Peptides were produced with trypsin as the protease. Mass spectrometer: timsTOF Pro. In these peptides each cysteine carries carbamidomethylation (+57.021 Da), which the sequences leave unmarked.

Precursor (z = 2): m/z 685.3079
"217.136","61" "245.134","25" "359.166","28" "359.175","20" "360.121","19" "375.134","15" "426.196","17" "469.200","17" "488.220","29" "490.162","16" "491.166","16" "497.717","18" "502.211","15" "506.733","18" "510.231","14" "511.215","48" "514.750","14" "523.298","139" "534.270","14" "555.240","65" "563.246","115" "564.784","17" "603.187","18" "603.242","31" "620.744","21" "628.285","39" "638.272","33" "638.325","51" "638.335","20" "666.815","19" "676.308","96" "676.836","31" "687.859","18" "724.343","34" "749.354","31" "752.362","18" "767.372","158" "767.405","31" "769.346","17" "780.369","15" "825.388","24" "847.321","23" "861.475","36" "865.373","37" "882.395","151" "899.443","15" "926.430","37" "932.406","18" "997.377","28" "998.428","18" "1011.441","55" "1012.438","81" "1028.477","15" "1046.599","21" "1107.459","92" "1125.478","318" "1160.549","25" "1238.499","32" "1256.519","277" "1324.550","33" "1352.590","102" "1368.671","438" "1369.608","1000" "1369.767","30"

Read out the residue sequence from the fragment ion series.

The precursor at m/z 685.3079 with charge 2+ has a neutral mass of 1368.601 Da.

y ladder from the C-terminus, baseline water + proton = 19.018:
y 523.298: +504.280 = an open gap
y 638.325: +115.027 = D
y 767.372: +129.047 = E
y 882.395: +115.023 = D
y 1011.441: +129.046 = E
y 1125.478: +114.037 = N
y 1256.519: +131.041 = M
Final y -> MH+: 113.09 = L/I

b series | from N-terminus | start H+ (1.007):
b2 245.134: +244.127 = a gap, perhaps F + P, or L/I + M
b3 359.175: +114.041 = N
b4 488.220: +129.045 = E
b5 603.242: +115.022 = D
b7 847.321: +244.079 = a gap, perhaps D + E, or M(+15.99) + P
MH+ minus water minus the last b ion: 504.28 = an open gap

That gives LMNEDED[504.280]; these steps do not settle the rest. Read L as L or I.

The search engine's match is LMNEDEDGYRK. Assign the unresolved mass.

GYRK accounts for the 504.280 gap (calc. 504.281).
Its calculated mass is 1368.598 Da, and the precursor gives 1368.601.

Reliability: confident
Fragment annotation: 217.136 (a2) | 245.134 (b2) | 359.175 (b3) | 375.134 (MNE internal) | 488.220 (b4) | 490.162 (MNED internal) | 497.717 (y8-NH3²⁺) | 523.298 (y4) | 563.246 (y9²⁺) | 603.242 (b5) | 638.325 (y5) | 676.308 (precursor-H2O²⁺) | 749.354 (y6-H2O) | 767.372 (y6) | 847.321 (b7) | 865.373 (y7-NH3) | 882.395 (y7) | 1011.441 (y8) | 1107.459 (y9-H2O) | 1125.478 (y9) | 1238.499 (y10-H2O) | 1256.519 (y10) | 1369.608 (precursor)